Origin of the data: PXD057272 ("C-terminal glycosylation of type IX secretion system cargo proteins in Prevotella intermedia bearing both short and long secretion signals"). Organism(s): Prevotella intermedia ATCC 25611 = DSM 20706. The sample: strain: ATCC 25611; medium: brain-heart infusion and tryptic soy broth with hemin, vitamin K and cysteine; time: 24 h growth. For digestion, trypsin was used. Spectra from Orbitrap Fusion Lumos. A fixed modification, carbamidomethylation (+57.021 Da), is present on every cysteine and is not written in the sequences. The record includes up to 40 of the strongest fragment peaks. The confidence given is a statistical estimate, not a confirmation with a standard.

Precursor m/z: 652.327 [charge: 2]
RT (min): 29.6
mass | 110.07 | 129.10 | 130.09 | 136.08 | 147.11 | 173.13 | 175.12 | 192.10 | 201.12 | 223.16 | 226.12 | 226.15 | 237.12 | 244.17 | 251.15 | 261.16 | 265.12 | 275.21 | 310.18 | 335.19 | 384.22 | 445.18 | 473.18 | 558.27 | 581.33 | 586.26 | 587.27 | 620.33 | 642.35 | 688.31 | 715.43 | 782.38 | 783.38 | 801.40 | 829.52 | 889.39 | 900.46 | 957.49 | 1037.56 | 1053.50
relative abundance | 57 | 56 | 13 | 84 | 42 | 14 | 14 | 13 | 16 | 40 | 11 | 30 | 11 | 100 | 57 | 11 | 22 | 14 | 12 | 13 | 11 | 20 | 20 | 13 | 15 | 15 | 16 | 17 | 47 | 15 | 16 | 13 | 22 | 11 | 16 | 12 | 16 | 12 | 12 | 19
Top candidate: HLEAAFNLM(ox)NK
Conf.: 99%
Explained intensity: 36%
Backbone bonds with an ion: 5 of 10
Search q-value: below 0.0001
Annotated peaks: 147.11 (y1) | 261.16 (y2) | 782.38 (y6) | 1053.50 (y9) | 251.15 (b2) | 783.38 (b7) | 129.10 (y1-H2O) | 130.09 (y1-NH3) | 223.16 (a2) | 620.33 (parent-CH4SO²⁺) | 110.07 (H immonium)